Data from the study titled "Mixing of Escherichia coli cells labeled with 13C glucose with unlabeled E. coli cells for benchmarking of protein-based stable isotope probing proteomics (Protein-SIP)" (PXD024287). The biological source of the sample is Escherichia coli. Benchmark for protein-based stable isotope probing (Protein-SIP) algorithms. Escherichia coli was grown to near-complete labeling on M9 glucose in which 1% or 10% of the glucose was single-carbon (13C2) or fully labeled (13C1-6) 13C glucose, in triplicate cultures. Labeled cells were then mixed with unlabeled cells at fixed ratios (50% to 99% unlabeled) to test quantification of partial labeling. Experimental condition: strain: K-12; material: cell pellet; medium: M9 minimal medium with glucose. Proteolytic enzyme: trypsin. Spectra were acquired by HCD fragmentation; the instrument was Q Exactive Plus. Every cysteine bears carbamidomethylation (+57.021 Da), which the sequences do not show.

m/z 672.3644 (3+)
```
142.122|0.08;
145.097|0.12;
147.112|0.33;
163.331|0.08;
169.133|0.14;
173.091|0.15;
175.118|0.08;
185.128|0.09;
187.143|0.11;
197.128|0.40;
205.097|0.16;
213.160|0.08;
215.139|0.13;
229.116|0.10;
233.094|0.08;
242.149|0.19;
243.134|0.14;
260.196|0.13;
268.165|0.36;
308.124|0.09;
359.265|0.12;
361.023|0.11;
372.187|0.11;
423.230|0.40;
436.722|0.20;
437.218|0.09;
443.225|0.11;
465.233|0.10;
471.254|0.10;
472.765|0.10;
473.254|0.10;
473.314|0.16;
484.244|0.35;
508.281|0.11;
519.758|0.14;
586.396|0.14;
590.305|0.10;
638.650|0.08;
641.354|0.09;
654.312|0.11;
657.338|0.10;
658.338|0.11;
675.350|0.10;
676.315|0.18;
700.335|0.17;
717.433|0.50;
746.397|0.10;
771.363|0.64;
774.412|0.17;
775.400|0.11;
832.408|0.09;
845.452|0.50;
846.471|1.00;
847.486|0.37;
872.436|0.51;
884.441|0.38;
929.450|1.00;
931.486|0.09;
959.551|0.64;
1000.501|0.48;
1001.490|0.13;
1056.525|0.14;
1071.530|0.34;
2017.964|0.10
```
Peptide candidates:
- AGN(deam)KGAEAALTALEMINVLK (probable)
Modified residues: deamidation on N3
Theoretical neutral mass: 2014.0769 Da
Error: -2.7 ppm
Explained intensity: 36%
Protein match: 6,7-dimethyl-8-ribityllumazine synthase (ribH, P61717)
Explained peaks: {"147.112": "y1", "260.196": "y2", "359.265": "y3", "372.187": "b4", "473.314": "y4", "484.244": "b11-H2O++", "519.758": "b12-H2O++", "586.396": "y5", "700.335": "b8", "717.433": "y6", "771.363": "b9", "846.471": "y7", "884.441": "b10", "959.551": "y8", "1056.525": "b12"}